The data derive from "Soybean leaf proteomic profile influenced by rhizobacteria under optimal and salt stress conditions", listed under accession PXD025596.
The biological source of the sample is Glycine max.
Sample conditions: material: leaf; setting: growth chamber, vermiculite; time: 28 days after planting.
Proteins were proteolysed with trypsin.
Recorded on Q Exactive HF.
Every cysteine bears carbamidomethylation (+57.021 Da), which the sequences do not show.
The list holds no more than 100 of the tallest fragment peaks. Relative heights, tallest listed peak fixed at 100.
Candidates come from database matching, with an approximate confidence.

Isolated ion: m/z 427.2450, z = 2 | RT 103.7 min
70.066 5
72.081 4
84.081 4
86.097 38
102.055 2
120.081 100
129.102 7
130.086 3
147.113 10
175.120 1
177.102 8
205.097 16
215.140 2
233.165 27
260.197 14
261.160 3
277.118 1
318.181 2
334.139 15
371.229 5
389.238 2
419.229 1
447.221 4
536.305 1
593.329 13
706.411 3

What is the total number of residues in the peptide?
Number of residues: 7.

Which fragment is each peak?
147.113 [y_1 +K]; 260.197 [y_2 +I]; 389.238 [y_3 +E]; 536.305 [y_4 +F]; 593.329 [y_5 +G]; 706.411 [y_6 +L]; 261.160 [b_2 +FL]; 318.181 [b_3 +G]; 129.102 [y_1-H2O]; 130.086 [y_1-NH3]; 371.229 [y_3-H2O]; 233.165 [a_2]; 177.102 [internal GF-CO]; 205.097 [internal GF]; 277.118 [internal FE]; 334.139 [internal GFE]; 447.221 [internal LGFE]; 84.081 [immonium K-NH3]; 86.097 [immonium L/I]; 102.055 [immonium E]; 120.081 [immonium F]

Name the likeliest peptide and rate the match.
1. FLGFEIK [high]